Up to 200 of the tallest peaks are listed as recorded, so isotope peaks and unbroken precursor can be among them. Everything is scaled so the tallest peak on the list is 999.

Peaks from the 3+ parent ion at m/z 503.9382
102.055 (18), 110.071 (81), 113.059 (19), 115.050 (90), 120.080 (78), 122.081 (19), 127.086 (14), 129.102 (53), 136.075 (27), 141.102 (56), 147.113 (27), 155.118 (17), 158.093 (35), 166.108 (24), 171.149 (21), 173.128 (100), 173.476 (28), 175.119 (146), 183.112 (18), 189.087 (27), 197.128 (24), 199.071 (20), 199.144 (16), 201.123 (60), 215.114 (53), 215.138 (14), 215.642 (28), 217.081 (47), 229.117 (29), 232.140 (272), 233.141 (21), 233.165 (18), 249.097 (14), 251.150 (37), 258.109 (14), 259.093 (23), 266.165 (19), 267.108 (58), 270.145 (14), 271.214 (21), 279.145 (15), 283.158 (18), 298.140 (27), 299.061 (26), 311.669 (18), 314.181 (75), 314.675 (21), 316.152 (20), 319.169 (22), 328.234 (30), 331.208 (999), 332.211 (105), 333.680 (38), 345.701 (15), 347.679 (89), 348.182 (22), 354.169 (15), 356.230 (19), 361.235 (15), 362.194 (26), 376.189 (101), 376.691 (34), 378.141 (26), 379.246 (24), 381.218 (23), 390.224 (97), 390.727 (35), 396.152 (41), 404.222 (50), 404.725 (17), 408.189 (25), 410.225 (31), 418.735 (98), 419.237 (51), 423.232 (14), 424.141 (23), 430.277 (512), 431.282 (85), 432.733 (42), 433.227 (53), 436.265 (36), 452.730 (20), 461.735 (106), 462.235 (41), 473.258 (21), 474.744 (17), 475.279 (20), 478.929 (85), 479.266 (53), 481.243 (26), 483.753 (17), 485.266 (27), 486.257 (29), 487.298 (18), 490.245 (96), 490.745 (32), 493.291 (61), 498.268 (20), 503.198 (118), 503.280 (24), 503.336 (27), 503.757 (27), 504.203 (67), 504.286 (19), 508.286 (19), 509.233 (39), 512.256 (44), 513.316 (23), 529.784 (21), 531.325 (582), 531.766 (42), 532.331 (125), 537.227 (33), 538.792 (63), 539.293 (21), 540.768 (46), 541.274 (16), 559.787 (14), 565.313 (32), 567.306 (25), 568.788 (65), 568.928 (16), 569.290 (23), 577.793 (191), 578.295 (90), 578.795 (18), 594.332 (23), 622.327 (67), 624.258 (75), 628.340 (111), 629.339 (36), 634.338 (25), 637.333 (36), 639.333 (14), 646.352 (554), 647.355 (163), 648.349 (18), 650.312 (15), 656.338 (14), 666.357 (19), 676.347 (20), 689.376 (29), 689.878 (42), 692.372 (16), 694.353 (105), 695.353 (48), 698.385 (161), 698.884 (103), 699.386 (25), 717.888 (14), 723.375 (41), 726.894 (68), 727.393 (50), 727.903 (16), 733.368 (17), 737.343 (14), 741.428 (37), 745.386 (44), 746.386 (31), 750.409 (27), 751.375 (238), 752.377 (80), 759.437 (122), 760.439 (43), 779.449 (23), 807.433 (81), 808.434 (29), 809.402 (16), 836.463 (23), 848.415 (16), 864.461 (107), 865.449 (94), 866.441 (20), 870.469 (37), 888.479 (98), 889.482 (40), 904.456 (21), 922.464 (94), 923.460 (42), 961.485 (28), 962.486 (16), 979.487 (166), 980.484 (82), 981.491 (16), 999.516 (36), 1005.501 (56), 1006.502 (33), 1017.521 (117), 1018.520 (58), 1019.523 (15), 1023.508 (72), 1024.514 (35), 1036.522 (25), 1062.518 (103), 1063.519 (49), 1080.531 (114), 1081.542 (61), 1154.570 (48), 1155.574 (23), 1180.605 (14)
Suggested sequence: K(+114.04)IHEELDTVVGR
Confidence: very strong, 99%
Matched intensity: 65%
Bond coverage: 11 of 11
Source protein: Cytochrome P450 1A2 (Cyp1a2, P00186)
Species: Mus musculus
Neutral mass: 1508.793 Da
Order not fixed by the main ion series: none
Marked peaks:
* 102.055 = immonium E
* 110.071 = immonium H
* 158.093 = y1-NH3
* 166.108 = y3^2+
* 171.149 = internal VV-CO
* 173.128 = internal TV-CO
* 175.119 = y1
* 183.112 = internal TV-H2O
* 189.087 = internal DT-CO
* 199.071 = internal DT-H2O
* 199.144 = internal VV
* 201.123 = internal TV
* 215.114 = y2-NH3
* 215.642 = y4^2+
* 217.081 = internal DT
* 229.117 = internal LD
* 232.140 = y2
* 233.141 = y2 isotope
* 249.097 = internal HE-H2O
* 251.150 = internal IH
* 259.093 = internal EE
* 266.165 = y5^2+
* 267.108 = internal HE
* 298.140 = internal DTV-H2O
* 311.669 = b4^2+
* 314.181 = y3-NH3
* 314.675 = y6-H2O^2+
* 316.152 = internal DTV
* 328.234 = a2
* 331.208 = y3
* 332.211 = y3 isotope
* 356.230 = b2
* 376.189 = b5^2+
* 376.691 = b5^2+ isotope
* 378.141 = internal HEE-H2O
* 396.152 = internal HEE
* 430.277 = y4
* 431.282 = y4 isotope
* 432.733 = b6^2+
* 475.279 = b3-H2O
* 481.243 = b7-H2O^2+
* 490.245 = b7^2+
* 490.745 = b7^2+ isotope
* 493.291 = b3
* 498.268 = precursor-NH3^3+
* 509.233 = internal IHEE
* 513.316 = y5-H2O
* 531.325 = y5
* 531.766 = b8-H2O^2+
* 532.331 = y5 isotope
* 540.768 = b8^2+
* 541.274 = b8^2+ isotope
* 568.788 = y10-H2O^2+
* 569.290 = y10-H2O^2+ isotope
* 577.793 = y10^2+
* 578.295 = y10^2+ isotope
* 578.795 = y10^2+ 2nd isotope
* 594.332 = a4
* 622.327 = b4
* 628.340 = y6-H2O
* 629.339 = y6-H2O isotope
* 634.338 = y11^2+
* 646.352 = y6
* 647.355 = y6 isotope
* 723.375 = a5
* 733.368 = b5-H2O
* 741.428 = y7-H2O
* 751.375 = b5
* 752.377 = b5 isotope
* 759.437 = y7
* 760.439 = y7 isotope
* 836.463 = a6
* 864.461 = b6
* 870.469 = y8-H2O
* 888.479 = y8
* 889.482 = y8 isotope
* 979.487 = b7
* 980.484 = b7 isotope
* 981.491 = b7 2nd isotope
* 999.516 = y9-H2O
* 1017.521 = y9
* 1018.520 = y9 isotope
* 1019.523 = y9 2nd isotope
* 1062.518 = b8-H2O
* 1063.519 = b8-H2O isotope
* 1080.531 = b8
* 1081.542 = b8 isotope
* 1154.570 = y10
* 1155.574 = y10 isotope

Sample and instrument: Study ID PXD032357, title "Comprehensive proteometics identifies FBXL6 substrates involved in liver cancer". The sample was taken from Mus musculus. The sample: material: liver tissue; health: tumour-adjacent tissue. Protease used: trypsin. Data were collected with HCD fragmentation on Orbitrap Fusion.